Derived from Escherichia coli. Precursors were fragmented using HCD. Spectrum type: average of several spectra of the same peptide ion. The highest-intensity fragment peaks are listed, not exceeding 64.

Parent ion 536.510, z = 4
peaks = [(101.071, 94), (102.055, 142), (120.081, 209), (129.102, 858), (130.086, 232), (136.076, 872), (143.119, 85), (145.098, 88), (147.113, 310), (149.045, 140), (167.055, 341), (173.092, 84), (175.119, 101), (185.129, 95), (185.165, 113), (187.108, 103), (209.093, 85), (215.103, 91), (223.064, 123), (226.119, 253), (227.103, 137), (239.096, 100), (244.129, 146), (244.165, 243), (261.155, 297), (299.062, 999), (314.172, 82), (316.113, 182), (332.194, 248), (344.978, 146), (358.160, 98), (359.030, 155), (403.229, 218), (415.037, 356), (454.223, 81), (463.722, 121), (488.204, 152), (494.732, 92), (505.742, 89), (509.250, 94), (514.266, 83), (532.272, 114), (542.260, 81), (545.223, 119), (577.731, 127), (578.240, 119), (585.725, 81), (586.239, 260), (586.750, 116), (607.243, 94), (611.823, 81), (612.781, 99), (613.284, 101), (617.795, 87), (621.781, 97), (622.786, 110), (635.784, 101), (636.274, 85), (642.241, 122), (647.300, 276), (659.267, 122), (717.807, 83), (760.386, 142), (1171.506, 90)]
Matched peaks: 147.11 (y1), 261.16 (y2), 332.19 (y3), 403.23 (y4), 532.27 (y5), 647.30 (y6), 760.39 (y7), 244.13 (b2), 488.20 (b4), 545.22 (b5), 659.27 (b6), 1171.51 (b10), 586.24 (b10++), 635.78 (b11++), 129.10 (y1-H2O), 130.09 (y1-NH3), 514.27 (y5-H2O), 226.12 (b2-H2O), 227.10 (b2-NH3), 642.24 (b6-NH3), 577.73 (b10-NH3++), 316.11 (internal-DEA), 358.16 (internal-LDE), 102.06 (Imm-E), 136.08 (Imm-Y), 578.24 (b10-NH3++ iso1), 586.75 (b10++ iso1)
Leading candidate: KDEDGNYLVDVILDEAANK with a sodium ion in place of a proton (+21.982 Da); the site is not settled (confidence 0.99)
Protein: 6-phosphogluconate dehydrogenase, decarboxylating (gnd, P00350)
Residues: 242-260
Species: Escherichia coli